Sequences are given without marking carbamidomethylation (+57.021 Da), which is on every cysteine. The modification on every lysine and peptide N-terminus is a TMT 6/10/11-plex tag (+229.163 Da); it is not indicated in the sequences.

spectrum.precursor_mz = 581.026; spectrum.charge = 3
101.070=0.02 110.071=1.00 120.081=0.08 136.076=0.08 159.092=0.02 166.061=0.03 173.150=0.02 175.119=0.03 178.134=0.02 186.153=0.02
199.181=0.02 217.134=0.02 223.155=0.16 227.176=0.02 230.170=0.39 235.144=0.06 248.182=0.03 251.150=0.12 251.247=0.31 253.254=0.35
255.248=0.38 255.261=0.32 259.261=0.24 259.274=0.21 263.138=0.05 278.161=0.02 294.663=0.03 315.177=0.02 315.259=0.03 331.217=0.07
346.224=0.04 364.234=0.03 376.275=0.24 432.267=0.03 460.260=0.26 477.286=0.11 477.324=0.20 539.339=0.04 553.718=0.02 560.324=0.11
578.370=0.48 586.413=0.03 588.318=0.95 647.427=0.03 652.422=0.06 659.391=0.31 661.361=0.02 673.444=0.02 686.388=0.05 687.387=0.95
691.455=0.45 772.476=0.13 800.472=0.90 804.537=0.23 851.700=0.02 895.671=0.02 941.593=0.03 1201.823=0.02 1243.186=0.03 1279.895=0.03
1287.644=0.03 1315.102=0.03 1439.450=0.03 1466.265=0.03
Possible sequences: {"TEQVLHLLTTK": 0.99}
PTMs: only the fixed ones; Theoretical neutral mass: 1740.0551 Da; Intensity explained: 70%; Bond coverage: 10 of 10; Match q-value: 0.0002; Protein: Dehydrogenase/reductase SDR family member 1 (MGAL_10B047795, A0A8B6FPS0); Position in protein: 207-217; Species: Mytilus galloprovincialis
Fragment assignments:
mz,ion
101.070,immonium Q
110.071,immonium H
199.181,int. LL-CO
223.155,int. LH-CO
227.176,int. LL
230.170,whole tag
251.150,int. LH
331.217,b1
364.234,int. LHL
376.275,y1
432.267,a2
460.260,b2
477.324,y2
560.324,a3
578.370,y3
588.318,b3
659.391,a4
673.444,y4-H2O
687.387,b4
691.455,y4
772.476,a5
800.472,b5
804.537,y5
941.593,y6

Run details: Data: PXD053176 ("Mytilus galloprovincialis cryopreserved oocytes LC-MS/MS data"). Source organism: Mytilus galloprovincialis. Experimental condition: material: oocytes; multiplexed conditions: seawater control, DMSO 1.5 M, ethylene glycol 1.5 M, each cryoprotectant with flash freezing or monitored slow freezing; fraction: 7. Digestion protease: trypsin. Instrument used: LTQ Orbitrap Elite.